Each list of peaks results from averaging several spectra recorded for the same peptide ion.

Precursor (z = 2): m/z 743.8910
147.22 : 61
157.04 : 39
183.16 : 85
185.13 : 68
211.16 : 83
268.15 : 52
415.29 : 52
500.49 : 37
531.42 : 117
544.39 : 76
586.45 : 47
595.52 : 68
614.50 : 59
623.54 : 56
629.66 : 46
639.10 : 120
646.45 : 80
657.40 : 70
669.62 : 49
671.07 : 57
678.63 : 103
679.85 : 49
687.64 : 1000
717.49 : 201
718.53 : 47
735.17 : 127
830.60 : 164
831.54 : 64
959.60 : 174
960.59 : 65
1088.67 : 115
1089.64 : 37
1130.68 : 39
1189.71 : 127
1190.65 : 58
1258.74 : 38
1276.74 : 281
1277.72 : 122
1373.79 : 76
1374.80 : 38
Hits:
1. IPSTEEIADRVEK, probability 99%
Elemental formula: C63H107N17O24; Matched intensity: 86%; Bonds covered: 10 of 12
Ions assigned:
147.22 : 61 (y1)
157.04 : 39 (none)
183.16 : 85 (a2)
185.13 : 68 (none)
211.16 : 83 (b2)
268.15 : 52 (none)
415.29 : 52 (none)
500.49 : 37 (a5)
531.42 : 117 (y4)
544.39 : 76 (none)
586.45 : 47 (y10-H2O 2+)
595.52 : 68 (y10 2+)
614.50 : 59 (none)
623.54 : 56 (none)
629.66 : 46 (none)
639.10 : 120 (y11 2+)
646.45 : 80 (y5)
657.40 : 70 (b6)
669.62 : 49 (none)
671.07 : 57 (b12 2+)
678.63 : 103 (y12-H2O 2+)
679.85 : 49 (none)
687.64 : 1000 (y12 2+)
717.49 : 201 (y6)
718.53 : 47 (y6 isotope)
735.17 : 127 (prec-H2O 2+)
830.60 : 164 (y7)
831.54 : 64 (y7 isotope)
959.60 : 174 (y8)
960.59 : 65 (y8 isotope)
1088.67 : 115 (y9)
1089.64 : 37 (y9 isotope)
1130.68 : 39 (none)
1189.71 : 127 (y10)
1190.65 : 58 (y10 isotope)
1258.74 : 38 (y11-H2O)
1276.74 : 281 (y11)
1277.72 : 122 (y11 isotope)
1373.79 : 76 (y12)
1374.80 : 38 (y12 isotope)

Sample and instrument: The sample under study is from Zea mays. Ion dissociation was performed by HCD. Fragment m/z values are accurate only to about 0.5.